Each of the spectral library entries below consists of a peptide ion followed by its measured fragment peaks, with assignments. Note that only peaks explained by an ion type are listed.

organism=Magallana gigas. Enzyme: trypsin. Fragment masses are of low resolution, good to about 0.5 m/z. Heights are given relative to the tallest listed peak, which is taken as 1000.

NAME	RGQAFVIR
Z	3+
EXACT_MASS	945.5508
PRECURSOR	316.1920
│ mass/charge │ Rel. Int. │ label │
│ 120.08 │ 245 │ imm F │
│ 129.11 │ 33 │ a1 │
│ 157.13 │ 32 │ y1-H2O │
│ 175.09 │ 52 │ y1 │
│ 194.17 │ 142 │ y3²⁺ │
│ 207.13 │ 76 │ b4²⁺ │
│ 280.71 │ 821 │ b5²⁺ │
│ 288.23 │ 448 │ y2 │
│ 330.32 │ 257 │ b6²⁺ │
│ 342.22 │ 119 │ b3 │
│ 387.27 │ 1000 │ y3 │
│ 413.23 │ 478 │ b4 │
│ 414.38 │ 89 │ b4 iso1 │
│ 534.25 │ 109 │ y4 │
│ 560.23 │ 213 │ b5 │
Certainty: confident